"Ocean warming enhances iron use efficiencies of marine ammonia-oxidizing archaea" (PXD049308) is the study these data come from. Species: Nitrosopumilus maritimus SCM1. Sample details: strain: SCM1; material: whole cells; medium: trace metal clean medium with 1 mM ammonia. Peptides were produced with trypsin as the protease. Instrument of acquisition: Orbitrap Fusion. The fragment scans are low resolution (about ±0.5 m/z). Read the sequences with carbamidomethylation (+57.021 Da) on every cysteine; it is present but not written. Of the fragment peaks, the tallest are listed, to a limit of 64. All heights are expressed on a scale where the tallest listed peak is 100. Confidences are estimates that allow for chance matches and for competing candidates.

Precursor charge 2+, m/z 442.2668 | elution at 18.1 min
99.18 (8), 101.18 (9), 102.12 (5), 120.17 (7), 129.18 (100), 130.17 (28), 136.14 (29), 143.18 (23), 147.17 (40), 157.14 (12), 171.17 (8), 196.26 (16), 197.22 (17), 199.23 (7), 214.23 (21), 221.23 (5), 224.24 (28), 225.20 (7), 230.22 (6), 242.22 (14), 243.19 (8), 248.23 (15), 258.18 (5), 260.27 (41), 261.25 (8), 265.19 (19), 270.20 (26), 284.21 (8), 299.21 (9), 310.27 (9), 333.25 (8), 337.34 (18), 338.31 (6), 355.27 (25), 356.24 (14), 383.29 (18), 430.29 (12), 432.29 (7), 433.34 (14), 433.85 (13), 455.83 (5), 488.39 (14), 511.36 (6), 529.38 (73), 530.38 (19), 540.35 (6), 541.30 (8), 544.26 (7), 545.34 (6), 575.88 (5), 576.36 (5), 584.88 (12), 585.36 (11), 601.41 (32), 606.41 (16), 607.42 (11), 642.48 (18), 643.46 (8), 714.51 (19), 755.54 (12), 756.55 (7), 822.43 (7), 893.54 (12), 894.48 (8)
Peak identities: y1 147.17, y2 260.27, y4 432.29, y5 529.38, y5^2 265.19, y6 642.48, y7 755.54, b2 242.22, b3 355.27, y1-H2O 129.18, y5-H2O 511.36, b2-H2O 224.24, b3-H2O 337.34, b6-H2O 606.41, a1 101.18, a2 214.23, p-H2O^2 433.34, y5 iso1 530.38, y6 iso1 643.46, y7 iso1 756.55
ID: QLIPGDIK
Certainty: high
Chemical formula: C40H70N10O12
Theoretical neutral mass: 882.5175 Da
Error: +1.8 ppm
Backbone bonds with an ion: 6 of 7
From protein: Serine hydroxymethyltransferase (glyA, A9A3Y9)
Protein positions: 354-361
Taxon: Nitrosopumilus maritimus
Neutral mass: 882.519 Da
Residues whose order the peaks leave open: G5-D6